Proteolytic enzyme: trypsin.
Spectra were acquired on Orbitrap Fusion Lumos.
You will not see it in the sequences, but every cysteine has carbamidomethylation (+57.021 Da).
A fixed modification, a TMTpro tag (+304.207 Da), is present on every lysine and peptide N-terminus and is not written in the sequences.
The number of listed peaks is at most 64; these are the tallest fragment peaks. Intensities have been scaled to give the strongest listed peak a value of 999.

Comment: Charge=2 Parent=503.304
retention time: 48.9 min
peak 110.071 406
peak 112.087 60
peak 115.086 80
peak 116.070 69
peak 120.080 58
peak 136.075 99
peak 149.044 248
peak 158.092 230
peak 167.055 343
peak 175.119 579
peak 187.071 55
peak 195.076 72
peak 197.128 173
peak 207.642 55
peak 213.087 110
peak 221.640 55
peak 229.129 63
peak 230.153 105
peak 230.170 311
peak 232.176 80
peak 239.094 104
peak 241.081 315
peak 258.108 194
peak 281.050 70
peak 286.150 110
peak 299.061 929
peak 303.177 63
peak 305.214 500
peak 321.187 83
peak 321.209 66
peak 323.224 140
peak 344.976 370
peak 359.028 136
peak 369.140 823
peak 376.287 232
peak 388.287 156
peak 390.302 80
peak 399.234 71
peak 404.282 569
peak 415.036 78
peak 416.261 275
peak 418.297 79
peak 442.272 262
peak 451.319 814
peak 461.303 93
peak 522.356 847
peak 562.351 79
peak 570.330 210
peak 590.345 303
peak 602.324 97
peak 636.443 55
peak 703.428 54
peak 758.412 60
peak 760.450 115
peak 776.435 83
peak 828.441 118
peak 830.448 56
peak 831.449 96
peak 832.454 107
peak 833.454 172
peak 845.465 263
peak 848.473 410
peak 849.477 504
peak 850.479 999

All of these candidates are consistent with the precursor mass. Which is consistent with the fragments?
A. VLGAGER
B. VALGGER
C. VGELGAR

Selected: C, VGELGAR. Matching b and y ions: 3 for A, 3 for B and 9 for C.

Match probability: 99%
Fragment assignments:
  175.119 y1
  404.282 b1
  305.214 whole tag
  590.345 b3
  416.261 y4
  376.287 a1
  158.092 y1-NH3
  760.450 b5
  286.150 y3-NH3
  602.324 y6
  461.303 b2
  562.351 a3
  399.234 y4-NH3
  229.129 y2-NH3
  303.177 y3
  112.087 imm R-NH3
  703.428 b4